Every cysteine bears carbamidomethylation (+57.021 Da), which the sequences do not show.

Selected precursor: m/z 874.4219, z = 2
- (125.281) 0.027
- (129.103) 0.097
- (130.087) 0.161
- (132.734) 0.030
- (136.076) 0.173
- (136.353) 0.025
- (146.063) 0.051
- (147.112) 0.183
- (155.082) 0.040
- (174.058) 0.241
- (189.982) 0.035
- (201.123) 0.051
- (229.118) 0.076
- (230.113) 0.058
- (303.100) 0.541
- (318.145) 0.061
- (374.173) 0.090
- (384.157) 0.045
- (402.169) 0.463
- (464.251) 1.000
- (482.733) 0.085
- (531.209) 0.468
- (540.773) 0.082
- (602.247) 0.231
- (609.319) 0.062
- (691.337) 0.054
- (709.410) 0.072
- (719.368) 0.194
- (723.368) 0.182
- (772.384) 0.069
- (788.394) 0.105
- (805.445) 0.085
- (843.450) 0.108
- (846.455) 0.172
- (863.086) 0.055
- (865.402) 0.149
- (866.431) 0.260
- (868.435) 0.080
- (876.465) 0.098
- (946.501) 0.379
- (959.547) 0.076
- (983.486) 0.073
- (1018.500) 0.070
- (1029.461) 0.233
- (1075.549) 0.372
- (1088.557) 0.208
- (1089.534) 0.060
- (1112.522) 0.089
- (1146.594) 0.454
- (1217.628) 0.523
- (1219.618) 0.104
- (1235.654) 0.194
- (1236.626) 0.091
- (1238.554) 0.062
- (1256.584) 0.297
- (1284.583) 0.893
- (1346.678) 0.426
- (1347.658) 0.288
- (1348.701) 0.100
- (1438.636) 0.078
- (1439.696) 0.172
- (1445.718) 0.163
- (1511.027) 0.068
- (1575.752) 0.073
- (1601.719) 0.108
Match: (+42.01)-MEVEAAEARSPAPGYK - 0.99
PTMs: acetylation on the N-terminus; Chemical formula: C75H118N20O26S; Precursor error: +2.6 ppm; Matched intensity: 72%; Source protein: Zinc finger protein 668 (ZNF668, Q96K58)
Labelled peaks:
y1-H2O 129.10
y1-NH3 130.09
imm Y 136.08
a1 146.06
y1 147.11
PG internal 155.08
b1 174.06
EV-CO internal 201.12
EV internal 229.12
b2 303.10
PGY internal 318.15
a3 374.17
b3-H2O 384.16
b3 402.17
y4 464.25
b4 531.21
b5 602.25
y12(2+) 609.32
y7 719.37
y14(2+) 723.37
parent-H2O(2+) 865.40
y9 946.50
b9 1029.46
y10 1075.55
y11 1146.59
y12 1217.63
a12 1256.58
b12 1284.58
y13 1346.68
b14 1438.64
y14 1445.72
b15 1601.72

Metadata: Sample: Homo sapiens. Sample conditions: strain: U2OS; treatment: hydroxyurea; time: 24 h; extract: His10-SUMO-2 conjugate purification (denaturing). Proteins were proteolysed with trypsin. Fragmentation by HCD.